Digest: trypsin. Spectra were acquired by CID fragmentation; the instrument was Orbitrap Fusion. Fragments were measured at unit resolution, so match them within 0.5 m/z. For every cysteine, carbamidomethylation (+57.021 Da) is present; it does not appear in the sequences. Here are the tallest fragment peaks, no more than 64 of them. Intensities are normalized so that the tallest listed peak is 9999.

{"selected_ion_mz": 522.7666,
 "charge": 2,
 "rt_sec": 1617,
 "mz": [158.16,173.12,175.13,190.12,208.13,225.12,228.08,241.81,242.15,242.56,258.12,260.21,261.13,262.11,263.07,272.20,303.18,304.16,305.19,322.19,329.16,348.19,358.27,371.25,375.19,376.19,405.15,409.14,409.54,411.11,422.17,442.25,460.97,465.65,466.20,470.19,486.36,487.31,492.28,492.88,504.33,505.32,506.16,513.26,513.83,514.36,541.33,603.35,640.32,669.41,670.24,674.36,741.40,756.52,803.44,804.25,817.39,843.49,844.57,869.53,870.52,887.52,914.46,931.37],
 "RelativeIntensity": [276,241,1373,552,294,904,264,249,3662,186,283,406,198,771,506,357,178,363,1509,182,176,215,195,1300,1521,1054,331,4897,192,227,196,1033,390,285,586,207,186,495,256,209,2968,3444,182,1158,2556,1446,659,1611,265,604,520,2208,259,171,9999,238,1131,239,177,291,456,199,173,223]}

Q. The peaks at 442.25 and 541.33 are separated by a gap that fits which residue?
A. A residue mass of 99.07, that of valine (V), matches the observed gap of 99.08.

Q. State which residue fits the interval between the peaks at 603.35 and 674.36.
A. Here the gap is 71.01, a match for alanine (A) with its residue mass of 71.04.

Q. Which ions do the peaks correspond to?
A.
y7	803.44
b2	242.15
y4	504.33
p-18^2	513.83
y6	674.36
y5	603.35
y3	375.19
y1	175.13
b3	371.25
b4	442.25
b2-17	225.12
b5	541.33
y4-17	487.31
b8	870.52
y2	304.16
y1-17	158.16
b7	741.40
y7 M+1	804.25

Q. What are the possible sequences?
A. IQEAVEAER
Certainty: 99%